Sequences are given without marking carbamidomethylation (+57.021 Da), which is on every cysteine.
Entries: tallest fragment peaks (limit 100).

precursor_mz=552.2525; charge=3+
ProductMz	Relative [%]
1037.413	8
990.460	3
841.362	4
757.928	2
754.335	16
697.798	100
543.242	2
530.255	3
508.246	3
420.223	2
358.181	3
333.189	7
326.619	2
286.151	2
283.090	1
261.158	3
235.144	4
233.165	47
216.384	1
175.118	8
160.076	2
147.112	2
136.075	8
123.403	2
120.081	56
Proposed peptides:
1. FISNRPCASCEGTR, 90%
Monoisotopic mass: 1653.7352 Da
Precursor error: +0.3 ppm
Intensity explained: 87%
Backbone bonds with an ion: 5 of 13
From protein: UvrABC system protein A (uvrA, Q8X5U9)
Location: 400-413
Organism: Escherichia coli
Observed mass: 1653.736 Da
Ion assignments:
175.118 y1
333.189 y3
1037.413 y9
697.798 y12 2+
754.335 y13 2+
261.158 b2
508.246 b9-H2O 2+
233.165 a2
358.181 SNR internal
120.081 imm F

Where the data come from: The study covers Escherichia coli and Bacillus subtilis subsp. subtilis 6051-HGW. The digestion used trypsin. Spectra were recorded on Q Exactive Plus using HCD fragmentation.